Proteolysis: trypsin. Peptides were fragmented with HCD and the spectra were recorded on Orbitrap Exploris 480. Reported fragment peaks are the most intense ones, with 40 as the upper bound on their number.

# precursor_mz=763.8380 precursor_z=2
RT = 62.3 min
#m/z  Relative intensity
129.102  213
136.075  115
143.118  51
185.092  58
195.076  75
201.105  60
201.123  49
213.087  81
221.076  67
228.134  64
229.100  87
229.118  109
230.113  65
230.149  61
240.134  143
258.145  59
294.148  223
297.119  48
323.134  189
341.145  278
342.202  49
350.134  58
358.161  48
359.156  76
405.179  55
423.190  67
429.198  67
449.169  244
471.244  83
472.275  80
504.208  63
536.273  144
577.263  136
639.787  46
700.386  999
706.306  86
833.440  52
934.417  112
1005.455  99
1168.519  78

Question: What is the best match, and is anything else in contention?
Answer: ETQYADIEKPMSD - very strong

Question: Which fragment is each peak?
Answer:
| m/z | ion |
|---|---|
| 221.076 | y2 |
| 449.169 | y4 |
| 577.263 | y5 |
| 706.306 | y6 |
| 934.417 | y8 |
| 1005.455 | y9 |
| 1168.519 | y10 |
| 359.156 | b3 |
| 639.787 | y11-H2O^2 |
| 213.087 | b2-H2O |
| 341.145 | b3-H2O |
| 504.208 | b4-H2O |
| 350.134 | int. YAD |
| 358.161 | int. DIE |
| 429.198 | int. ADIE |
| 136.075 | immonium Y |

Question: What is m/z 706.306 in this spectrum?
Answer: That's y6 at m/z 706.306, in other words the last 6 residues (EKPMSD), charge 1+.